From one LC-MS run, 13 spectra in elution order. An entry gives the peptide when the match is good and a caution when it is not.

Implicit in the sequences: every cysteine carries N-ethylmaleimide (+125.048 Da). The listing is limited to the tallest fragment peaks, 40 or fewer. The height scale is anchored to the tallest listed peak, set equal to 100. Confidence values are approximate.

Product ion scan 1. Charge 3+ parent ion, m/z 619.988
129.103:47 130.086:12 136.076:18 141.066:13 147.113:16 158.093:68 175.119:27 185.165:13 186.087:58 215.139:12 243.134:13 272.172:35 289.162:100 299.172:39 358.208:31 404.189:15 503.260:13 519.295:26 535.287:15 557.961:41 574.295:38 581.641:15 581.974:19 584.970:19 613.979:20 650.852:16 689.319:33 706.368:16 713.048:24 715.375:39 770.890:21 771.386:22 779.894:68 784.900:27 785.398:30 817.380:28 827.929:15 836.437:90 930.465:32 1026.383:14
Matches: {"NALEENKKLQDAVDNR via the M+1 peak": "very strong"}
Calculated mass: 1855.9388 Da
Explained intensity: 76%
Protein's organism: Drosophila melanogaster
Observed mass: 1856.942 Da (M+1 peak)
Fragment assignments:
175.119 y1 +R
289.162 y2 +N
404.189 y3 +D
503.260 y4 +V
574.295 y5 +A
689.319 y6 +D
817.380 y7 +Q
930.465 y8 +L
650.852 y11++ +NKK
715.375 y12++ +E
779.894 y13++ +E
836.437 y14++ +L
557.961 y14+++
581.641 y15+++ +A
186.087 b2 +NA
299.172 b3 +L
784.900 b14++
706.368 y12-H2O++
770.890 y13-H2O++
771.386 y13-NH3++
827.929 y14-NH3++
158.093 a2
613.979 precursor-NH3+++
215.139 LE-CO internal
243.134 LE internal
581.974 y15+++ isotope
785.398 b14++ isotope

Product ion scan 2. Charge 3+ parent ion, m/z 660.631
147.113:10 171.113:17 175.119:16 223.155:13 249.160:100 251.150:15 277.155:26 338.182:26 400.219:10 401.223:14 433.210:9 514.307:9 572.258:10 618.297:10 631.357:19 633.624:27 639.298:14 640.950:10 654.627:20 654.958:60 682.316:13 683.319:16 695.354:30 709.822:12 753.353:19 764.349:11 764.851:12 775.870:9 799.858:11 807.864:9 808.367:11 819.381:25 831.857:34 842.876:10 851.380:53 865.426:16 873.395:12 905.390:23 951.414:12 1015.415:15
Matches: {"(ac)-KFDEFQKDM(ox)ASQEYR": "strong"}
Calculated mass: 1978.8731 Da
Explained intensity: 41%
Protein's organism: Drosophila melanogaster
Observed mass: 1978.871 Da
Fragment assignments:
175.119 y1 +R
338.182 y2 +Y
682.316 y5 +SQE
753.353 y6 +A
1015.415 y8 +DM(ox)
572.258 y9++ +K
709.822 y11++ +FQ
831.857 y13++ +DE
905.390 y14++ +F
171.113 b1 +(ac)-K
433.210 b3 +FD
951.414 y8-CH4SO
799.858 y13-CH4SO++
873.395 y14-CH4SO++
639.298 precursor-CH4SO+++
654.627 precursor-H2O+++
654.958 precursor-NH3+++

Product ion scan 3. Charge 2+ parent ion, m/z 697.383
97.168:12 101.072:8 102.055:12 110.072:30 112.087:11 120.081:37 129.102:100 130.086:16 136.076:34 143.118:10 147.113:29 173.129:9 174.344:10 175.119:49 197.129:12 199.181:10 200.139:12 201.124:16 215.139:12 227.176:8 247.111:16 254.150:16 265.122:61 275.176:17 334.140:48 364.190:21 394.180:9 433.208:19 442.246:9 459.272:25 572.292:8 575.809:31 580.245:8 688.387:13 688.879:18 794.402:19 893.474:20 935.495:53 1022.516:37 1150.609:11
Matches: {"(+26)-LYRPGSVAYVSR": "very weak"}
Observed mass: 1392.751 Da
Fragment assignments:
175.119 y1 +R
935.495 y9
459.272 b3 +(+26)-LYR
442.246 b3-NH3
275.176 a2
688.387 precursor-H2O++
688.879 precursor-NH3++
112.087 R-NH3 immonium
136.076 Y immonium

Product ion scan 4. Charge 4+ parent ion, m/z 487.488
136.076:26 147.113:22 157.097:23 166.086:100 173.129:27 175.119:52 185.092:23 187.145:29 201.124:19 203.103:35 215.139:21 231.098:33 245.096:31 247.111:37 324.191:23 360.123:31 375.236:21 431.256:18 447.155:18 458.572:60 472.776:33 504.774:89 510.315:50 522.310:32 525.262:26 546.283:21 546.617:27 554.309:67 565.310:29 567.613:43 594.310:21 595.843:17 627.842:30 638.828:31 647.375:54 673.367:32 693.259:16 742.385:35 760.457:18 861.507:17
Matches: {"VMPM(diox)DSFVM(ox)TLHHVVR": "weak", "VM(diox)PMDSFVM(ox)TLHHVVR": "very weak"}
Observed mass: 1945.923 Da
Fragment assignments (top candidate):
175.119 y1 +R
510.315 y4 +HVV
647.375 y5 +H
324.191 y5++
760.457 y6 +L
861.507 y7 +T
431.256 y7++
504.774 y8++ +M(ox)
554.309 y9++ +V
627.842 y10++ +F
693.259 b6
472.776 y8-CH4SO++
522.310 y9-CH4SO++
595.843 y10-CH4SO++

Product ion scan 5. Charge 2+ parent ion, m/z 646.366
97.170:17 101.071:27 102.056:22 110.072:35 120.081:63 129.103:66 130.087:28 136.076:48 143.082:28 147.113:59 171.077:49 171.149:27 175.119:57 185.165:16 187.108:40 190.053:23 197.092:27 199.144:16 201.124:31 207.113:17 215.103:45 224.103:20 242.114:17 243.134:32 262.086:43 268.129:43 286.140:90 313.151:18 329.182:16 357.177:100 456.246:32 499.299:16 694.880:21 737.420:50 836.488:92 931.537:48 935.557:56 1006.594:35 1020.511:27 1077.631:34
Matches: {"(+26)-TSAAVVSYQLVK": "moderate"}
Observed mass: 1290.717 Da
Fragment assignments:
147.113 y1 +K
737.420 y6
836.488 y7 +V
935.557 y8 +V
1006.594 y9 +A
1077.631 y10 +A
215.103 b2 +(+26)-TS
286.140 b3 +A
357.177 b4 +A
456.246 b5 +V
129.103 y1-H2O
130.087 y1-NH3
197.092 b2-H2O
268.129 b3-H2O
187.108 a2
329.182 a4
143.082 AA internal
171.149 VV-CO internal
199.144 VV internal
101.071 Q immonium
136.076 Y immonium

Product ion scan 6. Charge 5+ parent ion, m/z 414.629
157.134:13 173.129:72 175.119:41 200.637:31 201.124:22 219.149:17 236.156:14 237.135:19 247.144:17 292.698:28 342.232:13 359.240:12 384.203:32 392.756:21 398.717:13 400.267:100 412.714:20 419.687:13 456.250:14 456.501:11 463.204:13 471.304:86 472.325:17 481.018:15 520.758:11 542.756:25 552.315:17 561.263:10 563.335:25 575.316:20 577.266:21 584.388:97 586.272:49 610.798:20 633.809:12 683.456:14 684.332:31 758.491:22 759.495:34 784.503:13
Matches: {"FVHFVGHMESITVLAPKR via the M+1 peak": "very strong"}
Calculated mass: 2067.1088 Da
Explained intensity: 74%
Protein's organism: Drosophila melanogaster
Observed mass: 2068.109 Da (M+1 peak)
Fragment assignments:
175.119 y1 +R
400.267 y3 +PK
200.637 y3++
471.304 y4 +A
236.156 y4++
584.388 y5 +L
292.698 y5++
683.456 y6 +V
342.232 y6++
784.503 y7 +T
392.756 y7++
247.144 b2 +FV
384.203 b3 +H
412.714 b7++
542.756 b9++ +ME
586.272 b10++ +S
577.266 b10-H2O++
633.809 b11-H2O++
684.332 b12-H2O++
219.149 a2
173.129 SI-CO internal
201.124 SI internal
237.135 VH internal

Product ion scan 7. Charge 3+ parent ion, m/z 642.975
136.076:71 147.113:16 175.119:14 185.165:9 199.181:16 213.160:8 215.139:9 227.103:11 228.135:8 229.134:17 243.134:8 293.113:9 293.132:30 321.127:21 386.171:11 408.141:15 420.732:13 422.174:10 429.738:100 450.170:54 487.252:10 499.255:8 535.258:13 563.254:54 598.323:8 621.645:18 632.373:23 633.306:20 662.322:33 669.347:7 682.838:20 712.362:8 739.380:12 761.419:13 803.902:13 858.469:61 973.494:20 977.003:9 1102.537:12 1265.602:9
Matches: {"(ac)-MFEIVYEDPETQQKK": "strong"}
Calculated mass: 1925.9081 Da
Explained intensity: 86%
Observed mass: 1925.903 Da
Fragment assignments:
147.113 y1 +K
632.373 y5
761.419 y6 +E
858.469 y7 +P
429.738 y7++
973.494 y8 +D
487.252 y8++
1102.537 y9 +E
1265.602 y10 +Y
633.306 y10++
682.838 y11++ +V
739.380 y12++ +I
803.902 y13++ +E
321.127 b2 +(ac)-MF
450.170 b3 +E
563.254 b4 +I
662.322 b5 +V
420.732 y7-H2O++
293.132 a2
422.174 a3
535.258 a4
185.165 IV-CO internal
213.160 IV internal
215.139 EI-CO internal
227.103 PE internal
243.134 EI internal
293.113 YE internal
408.141 YED internal
712.362 PETQQK internal
136.076 Y immonium

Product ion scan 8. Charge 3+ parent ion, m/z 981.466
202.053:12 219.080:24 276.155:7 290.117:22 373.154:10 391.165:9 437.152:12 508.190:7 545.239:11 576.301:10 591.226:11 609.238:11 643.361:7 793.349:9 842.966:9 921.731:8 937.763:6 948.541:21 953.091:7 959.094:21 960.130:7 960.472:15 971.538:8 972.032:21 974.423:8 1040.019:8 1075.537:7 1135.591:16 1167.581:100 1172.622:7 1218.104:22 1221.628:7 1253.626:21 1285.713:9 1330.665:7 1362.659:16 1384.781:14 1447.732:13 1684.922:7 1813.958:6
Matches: {"AMAM(diox)ATPSAGALAAM(ox)TPEQLQAYRWEK": "very weak", "AM(diox)AMATPSAGALAAM(ox)TPEQLQAYRWEK": "very weak"}
Observed mass: 2941.376 Da
Fragment assignments (top candidate):
276.155 y2 +EK
1221.628 y9
1447.732 y11 +PE
1040.019 y18++
1075.537 y19++ +A
1167.581 y21++ +PS
1218.104 y22++ +T
1253.626 y23++ +A
437.152 b4
508.190 b5 +A
609.238 b6 +T
591.226 b6-H2O
960.130 precursor-CH4SO+++
219.080 AM(ox) internal
290.117 AAM(ox) internal
391.165 AAM(ox)T internal
960.472 precursor-CH4SO+++ isotope

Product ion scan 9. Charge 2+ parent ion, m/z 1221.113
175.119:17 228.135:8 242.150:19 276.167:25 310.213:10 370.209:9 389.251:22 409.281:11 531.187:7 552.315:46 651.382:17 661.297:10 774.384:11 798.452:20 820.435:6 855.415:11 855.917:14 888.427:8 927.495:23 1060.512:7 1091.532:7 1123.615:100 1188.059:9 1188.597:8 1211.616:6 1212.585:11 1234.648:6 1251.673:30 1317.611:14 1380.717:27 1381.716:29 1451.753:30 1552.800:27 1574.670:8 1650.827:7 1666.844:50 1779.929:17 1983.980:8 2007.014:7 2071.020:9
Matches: {"LQQSGM(ox)INTAEQPVEFVYITR via the M+1 peak": "very strong"}
Calculated mass: 2439.2104 Da
Explained intensity: 86%
Protein's organism: Drosophila melanogaster
Observed mass: 2440.211 Da (M+1 peak)
Fragment assignments:
175.119 y1 +R
276.167 y2 +T
389.251 y3 +I
552.315 y4 +Y
651.382 y5 +V
798.452 y6 +F
927.495 y7 +E
1123.615 y9 +PV
1251.673 y10 +Q
1380.717 y11 +E
1451.753 y12 +A
1552.800 y13 +T
1666.844 y14 +N
1779.929 y15 +I
1983.980 y17 +GM(ox)
2071.020 y18 +S
242.150 b2 +LQ
370.209 b3 +Q
661.297 b6 +SGM(ox)
774.384 b7 +I
888.427 b8 +N
1060.512 b10 +TA
1317.611 b12 +EQ
1234.648 y10-NH3
2007.014 y18-CH4SO
1091.532 y19-NH3++
1211.616 precursor-H2O++
228.135 IN internal
1381.716 y11 isotope

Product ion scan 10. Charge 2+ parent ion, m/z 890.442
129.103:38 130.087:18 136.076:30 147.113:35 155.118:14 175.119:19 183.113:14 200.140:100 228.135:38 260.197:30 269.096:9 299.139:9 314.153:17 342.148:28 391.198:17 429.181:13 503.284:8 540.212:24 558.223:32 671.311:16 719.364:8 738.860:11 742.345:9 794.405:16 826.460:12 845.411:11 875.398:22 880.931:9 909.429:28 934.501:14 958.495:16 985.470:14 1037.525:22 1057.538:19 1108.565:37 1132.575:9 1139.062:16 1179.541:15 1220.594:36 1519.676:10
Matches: {"CISEIAKDYQNELK via the M+1 peak": "strong"}
Calculated mass: 1777.8557 Da
Explained intensity: 64%
Protein's organism: Drosophila melanogaster
Observed mass: 1778.869 Da (M+1 peak)
Fragment assignments:
147.113 y1 +K
260.197 y2 +L
503.284 y4 +NE
794.405 y6 +YQ
909.429 y7 +D
1037.525 y8 +K
1108.565 y9 +A
719.364 y12++ +SEI
342.148 b2 +CI
429.181 b3 +S
558.223 b4 +E
671.311 b5 +I
742.345 b6 +A
985.470 b8 +KD
1519.676 b12
129.103 y1-H2O
130.087 y1-NH3
540.212 b4-H2O
314.153 a2
880.931 precursor-H2O++
200.140 AK internal
136.076 Y immonium

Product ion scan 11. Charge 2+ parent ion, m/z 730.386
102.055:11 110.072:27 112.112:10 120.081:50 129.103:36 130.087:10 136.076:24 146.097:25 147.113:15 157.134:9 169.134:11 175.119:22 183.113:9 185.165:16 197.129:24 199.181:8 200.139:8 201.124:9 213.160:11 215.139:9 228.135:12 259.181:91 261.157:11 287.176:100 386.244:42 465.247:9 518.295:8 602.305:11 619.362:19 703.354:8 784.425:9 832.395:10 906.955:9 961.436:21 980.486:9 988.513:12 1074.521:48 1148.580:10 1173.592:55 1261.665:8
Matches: {"(+26)-IFVLEETHGFNK": "moderate"}
Observed mass: 1458.757 Da
Fragment assignments:
147.113 y1 +K
261.157 y2 +N
465.247 y4 +GF
602.305 y5 +H
703.354 y6 +T
832.395 y7 +E
961.436 y8 +E
1074.521 y9 +L
1173.592 y10 +V
287.176 b2 +(+26)-IF
386.244 b3 +V
129.103 y1-H2O
130.087 y1-NH3
112.112 a1
259.181 a2
185.165 VL-CO internal
213.160 VL internal
102.055 E immonium
110.072 H immonium
120.081 F immonium

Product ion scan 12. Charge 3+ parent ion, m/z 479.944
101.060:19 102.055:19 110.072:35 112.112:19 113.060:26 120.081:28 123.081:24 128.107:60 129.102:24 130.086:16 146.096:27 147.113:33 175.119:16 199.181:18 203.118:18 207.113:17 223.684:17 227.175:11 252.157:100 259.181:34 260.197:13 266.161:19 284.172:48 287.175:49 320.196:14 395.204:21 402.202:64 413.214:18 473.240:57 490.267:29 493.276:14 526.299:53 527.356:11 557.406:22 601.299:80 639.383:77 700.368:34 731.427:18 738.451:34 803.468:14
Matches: {"(+26)-IFDAQVVILEHK": "strong"}
Calculated mass: 1436.8028 Da
Explained intensity: 67%
Protein's organism: Drosophila melanogaster
Observed mass: 1436.810 Da
Fragment assignments:
147.113 y1 +K
284.172 y2 +H
413.214 y3 +E
207.113 y3++
526.299 y4 +L
639.383 y5 +I
320.196 y5++
738.451 y6 +V
287.175 b2 +(+26)-IF
402.202 b3 +D
473.240 b4 +A
601.299 b5 +Q
700.368 b6 +V
129.102 y1-H2O
130.086 y1-NH3
266.161 y2-H2O
395.204 y3-H2O
112.112 a1
259.181 a2
199.181 IL-CO internal
227.175 IL internal
493.276 ILEH internal
102.055 E immonium
110.072 H immonium
120.081 F immonium

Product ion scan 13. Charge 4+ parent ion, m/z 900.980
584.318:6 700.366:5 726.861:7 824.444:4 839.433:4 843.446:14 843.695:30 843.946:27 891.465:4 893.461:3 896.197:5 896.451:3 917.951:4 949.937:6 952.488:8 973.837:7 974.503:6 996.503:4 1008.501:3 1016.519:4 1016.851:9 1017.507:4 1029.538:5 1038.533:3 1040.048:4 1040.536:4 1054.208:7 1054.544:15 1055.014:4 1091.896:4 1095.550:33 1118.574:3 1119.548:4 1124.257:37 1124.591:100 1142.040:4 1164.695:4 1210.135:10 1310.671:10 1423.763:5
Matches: {"VQPLLEELEQPKDGNGTVNIISKPIGEDFYVR via the M+3 peak": "strong"}
Calculated mass: 3596.8726 Da
Explained intensity: 76%
Protein's organism: Drosophila melanogaster
Observed mass: 3599.891 Da (M+3 peak)
Fragment assignments:
584.318 y4
1095.550 y9
1310.671 y11 +SK
1423.763 y12 +I
1040.048 y19++
1210.135 y22++ +PKD
1016.519 y27+++
1054.208 y28+++ +L
1091.896 y29+++ +L
1124.257 y30+++ +P
843.446 y30++++
974.503 b18++
1054.544 b29+++
843.695 y30++++ isotope
843.946 y30++++ 2nd isotope
1016.851 y27+++ isotope
1124.591 y30+++ isotope

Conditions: The sample was prepared from Drosophila melanogaster. Sample details: strain: S2R+; material: cells; genotype: control knockdown (lacZ dsRNA). The digestion used trypsin. Measured on Q Exactive Plus (HCD).